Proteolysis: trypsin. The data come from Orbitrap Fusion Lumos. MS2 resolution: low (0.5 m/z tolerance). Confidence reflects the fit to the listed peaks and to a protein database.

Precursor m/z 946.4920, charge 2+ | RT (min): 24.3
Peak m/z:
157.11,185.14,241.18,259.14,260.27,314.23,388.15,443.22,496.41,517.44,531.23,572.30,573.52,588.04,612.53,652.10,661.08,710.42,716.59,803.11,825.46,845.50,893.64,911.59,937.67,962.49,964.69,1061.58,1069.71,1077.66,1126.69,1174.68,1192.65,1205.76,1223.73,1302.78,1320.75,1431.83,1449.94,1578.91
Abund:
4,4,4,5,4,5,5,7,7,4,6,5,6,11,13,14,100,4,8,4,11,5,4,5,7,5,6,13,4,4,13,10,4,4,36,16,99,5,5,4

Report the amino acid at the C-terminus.
Lysine, symbol K.

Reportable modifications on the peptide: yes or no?
None.

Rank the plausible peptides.
ALEEEPPGGTTAKDHVLK [very strong]

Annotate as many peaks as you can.
157.11 → a2
185.14 → b2
260.27 → y2
314.23 → b3
443.22 → b4
496.41 → y4
572.30 → b5
612.53 → y12++
652.10 → y13-H2O++
661.08 → y13++
716.59 → y14-H2O++
845.50 → y16-H2O++
893.64 → y8-H2O
911.59 → y8
937.67 → precursor-H2O++
1069.71 → y10
1126.69 → y11
1205.76 → y12-H2O
1223.73 → y12
1302.78 → y13-H2O
1320.75 → y13
1431.83 → y14-H2O
1449.94 → y14
1578.91 → y15

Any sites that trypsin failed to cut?
The chain stayed uncut after K13, which makes 1.